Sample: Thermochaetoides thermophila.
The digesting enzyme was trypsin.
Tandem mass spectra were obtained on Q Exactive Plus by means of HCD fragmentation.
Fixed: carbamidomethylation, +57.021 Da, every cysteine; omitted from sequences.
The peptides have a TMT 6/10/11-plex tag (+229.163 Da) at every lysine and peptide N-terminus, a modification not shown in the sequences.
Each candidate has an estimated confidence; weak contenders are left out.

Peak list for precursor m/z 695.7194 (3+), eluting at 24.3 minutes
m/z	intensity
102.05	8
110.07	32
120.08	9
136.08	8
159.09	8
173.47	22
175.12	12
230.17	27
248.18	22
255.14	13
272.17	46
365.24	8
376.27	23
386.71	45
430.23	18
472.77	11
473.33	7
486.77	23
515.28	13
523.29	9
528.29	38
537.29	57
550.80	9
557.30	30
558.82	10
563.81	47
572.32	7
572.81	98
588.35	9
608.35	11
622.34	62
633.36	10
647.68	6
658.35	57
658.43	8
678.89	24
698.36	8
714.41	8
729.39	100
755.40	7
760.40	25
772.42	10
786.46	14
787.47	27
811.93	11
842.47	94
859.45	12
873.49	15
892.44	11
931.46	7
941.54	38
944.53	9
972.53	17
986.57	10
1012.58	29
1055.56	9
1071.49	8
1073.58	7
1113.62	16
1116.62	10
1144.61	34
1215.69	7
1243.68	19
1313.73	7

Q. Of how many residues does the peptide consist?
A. The peptide has 18 residues.

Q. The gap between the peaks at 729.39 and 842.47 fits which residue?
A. The spacing of 113.08 matches leucine or isoleucine (L/I), whose residue mass is 113.08.

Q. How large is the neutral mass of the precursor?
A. The m/z less the proton mass (1.00728), all multiplied by 3, is 2084.136 Da.

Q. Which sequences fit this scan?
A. RAEADSLTAVLATGVEPR - very high

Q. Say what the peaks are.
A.
  102.05 imm. E
  175.12 y1
  230.17 cleaved tag
  255.14 y2-NH3
  272.17 y2
  386.71 b5^2
  430.23 b6^2
  486.77 b7^2
  528.29 b8-H2O^2
  537.29 b8^2
  557.30 y5
  563.81 b9-H2O^2
  572.81 b9^2
  622.34 b10^2
  658.35 y6
  678.89 b11^2
  714.41 b12^2
  729.39 y7
  772.42 b5
  842.47 y8
  859.45 b6
  941.54 y9
  944.53 a7
  972.53 b7
  1012.58 y10
  1055.56 b8-H2O
  1073.58 b8
  1113.62 y11
  1116.62 a9
  1144.61 b9
  1215.69 a10
  1243.68 b10
  1313.73 y13

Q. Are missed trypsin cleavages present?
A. 1, C-terminal to R1.

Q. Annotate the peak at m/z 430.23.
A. The peak at m/z 430.23 comes from b6^2, that is, the first 6 residues (RAEADS), charge 2+.

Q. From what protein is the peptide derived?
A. J domain-containing protein (CTHT_0060520, G0SF21, Chaetomium thermophilum), residues 738 to 755.

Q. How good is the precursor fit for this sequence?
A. The m/z should be 695.7216 in theory, so the error is -3.1 ppm.